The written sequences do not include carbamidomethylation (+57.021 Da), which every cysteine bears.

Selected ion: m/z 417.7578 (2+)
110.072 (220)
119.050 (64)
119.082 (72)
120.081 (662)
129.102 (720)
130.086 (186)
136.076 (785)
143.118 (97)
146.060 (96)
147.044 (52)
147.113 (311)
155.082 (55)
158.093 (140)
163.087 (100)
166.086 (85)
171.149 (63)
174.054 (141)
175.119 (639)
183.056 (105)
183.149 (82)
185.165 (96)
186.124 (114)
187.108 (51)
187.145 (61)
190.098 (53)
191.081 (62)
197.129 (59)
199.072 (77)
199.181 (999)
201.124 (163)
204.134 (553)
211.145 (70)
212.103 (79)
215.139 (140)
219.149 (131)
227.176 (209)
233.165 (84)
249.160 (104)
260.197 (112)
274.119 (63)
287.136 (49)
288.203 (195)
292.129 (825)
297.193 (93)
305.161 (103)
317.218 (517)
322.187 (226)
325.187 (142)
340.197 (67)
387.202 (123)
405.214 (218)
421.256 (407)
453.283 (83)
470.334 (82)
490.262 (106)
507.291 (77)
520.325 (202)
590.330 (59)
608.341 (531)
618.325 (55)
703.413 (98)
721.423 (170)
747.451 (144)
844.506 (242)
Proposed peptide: LLTW[Trp->Kynurenin]IGK
Confidence: 90%
Also possible: none close
Formula: C40H67N9O10 | Theoretical neutral mass: 833.5011 Da | Precursor mass error: -0.1 ppm | Intensity explained: 39% | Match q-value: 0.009 | Precursor neutral mass: 833.501 Da | Order taken from the database: none
Fragment ions: 147.113 y1; 204.134 y2; 317.218 y3; 507.291 y4; 608.341 y5; 721.423 y6; 227.176 b2; 129.102 y1-H2O; 130.086 y1-NH3; 186.124 y2-H2O; 187.108 y2-NH3; 490.262 y4-NH3; 590.330 y5-H2O; 703.413 y6-H2O; 199.181 a2; 387.202 int LTW[Trp->Kynurenin]-H2O; 405.214 int LTW[Trp->Kynurenin]

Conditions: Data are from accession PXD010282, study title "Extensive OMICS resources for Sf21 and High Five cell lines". Species in the dataset: Spodoptera frugiperda and Trichoplusia ni. Experimental condition: strain: Sf21; material: cells; extract: tryptic peptides, high pH reversed-phase prefractionated; method: MaxQuant Andromeda peak list, HCD FTMS. The proteins had been digested by trypsin. Processing: isotope clusters collapsed and converted to charge 1; other peaks left as measured.